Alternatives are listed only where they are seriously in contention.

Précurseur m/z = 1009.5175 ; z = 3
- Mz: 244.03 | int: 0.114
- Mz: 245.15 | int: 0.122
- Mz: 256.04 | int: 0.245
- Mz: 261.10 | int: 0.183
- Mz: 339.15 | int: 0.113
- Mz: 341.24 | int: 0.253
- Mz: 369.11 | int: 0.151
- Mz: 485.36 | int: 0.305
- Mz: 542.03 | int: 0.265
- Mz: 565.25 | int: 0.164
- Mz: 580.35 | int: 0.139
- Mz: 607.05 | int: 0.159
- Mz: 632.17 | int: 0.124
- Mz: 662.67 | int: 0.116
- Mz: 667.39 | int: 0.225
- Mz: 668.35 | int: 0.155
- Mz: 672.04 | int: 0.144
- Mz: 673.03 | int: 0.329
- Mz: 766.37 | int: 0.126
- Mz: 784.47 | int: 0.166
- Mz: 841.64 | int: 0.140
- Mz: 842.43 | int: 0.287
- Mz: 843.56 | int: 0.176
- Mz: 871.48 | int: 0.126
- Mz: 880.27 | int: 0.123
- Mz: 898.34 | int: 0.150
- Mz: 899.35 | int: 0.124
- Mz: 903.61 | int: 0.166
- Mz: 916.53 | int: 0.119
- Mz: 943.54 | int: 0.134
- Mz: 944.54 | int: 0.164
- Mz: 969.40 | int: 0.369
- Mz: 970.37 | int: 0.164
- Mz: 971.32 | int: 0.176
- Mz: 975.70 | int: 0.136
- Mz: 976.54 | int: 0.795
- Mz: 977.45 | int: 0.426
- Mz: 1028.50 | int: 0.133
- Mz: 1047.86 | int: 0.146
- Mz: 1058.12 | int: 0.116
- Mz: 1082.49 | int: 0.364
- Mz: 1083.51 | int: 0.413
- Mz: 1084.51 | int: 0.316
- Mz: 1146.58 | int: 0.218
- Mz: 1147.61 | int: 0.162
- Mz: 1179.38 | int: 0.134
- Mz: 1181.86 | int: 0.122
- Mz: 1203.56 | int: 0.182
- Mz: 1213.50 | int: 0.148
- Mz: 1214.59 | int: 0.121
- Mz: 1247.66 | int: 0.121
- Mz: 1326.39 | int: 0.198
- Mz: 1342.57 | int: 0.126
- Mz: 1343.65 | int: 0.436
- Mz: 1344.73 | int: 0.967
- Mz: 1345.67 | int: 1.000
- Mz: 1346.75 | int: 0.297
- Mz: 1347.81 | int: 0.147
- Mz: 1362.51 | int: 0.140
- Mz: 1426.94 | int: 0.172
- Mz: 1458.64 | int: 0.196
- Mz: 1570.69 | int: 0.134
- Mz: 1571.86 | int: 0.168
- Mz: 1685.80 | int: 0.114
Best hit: HLEGMSDQAIMELNLPTGIPIVYELN[Deamidated]K
How sure: leaning
Neutral mass: 3025.531 Da
Fragment ions: 667.39 is y5; 766.37 is y6; 976.54 is y8; 1146.58 is y10; 1247.66 is y11; 1344.73 is y12; 673.03 is y12^2; 1571.86 is y14; 898.34 is b8; 969.40 is b9; 485.36 is b9^2; 1082.49 is b10; 542.03 is b10^2; 1213.50 is b11; 1342.57 is b12; 672.04 is b12^2; 245.15 is y2-NH3; 880.27 is b8-H2O; 970.37 is b9 13C; 977.45 is y8 13C; 1147.61 is y10 13C; 1214.59 is b11 13C; 1345.67 is y12 13C

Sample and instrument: Biological source: Homo sapiens. Sample details: material: skeletal muscle biopsy; clinical group: healthy (no neuromuscular disorder); extract: whole tissue protein lysate, tryptic digest. The sample was digested using trypsin. Spectra were acquired by HCD fragmentation; the instrument was Orbitrap Fusion Lumos. The fragment scans are low resolution (about ±0.5 m/z).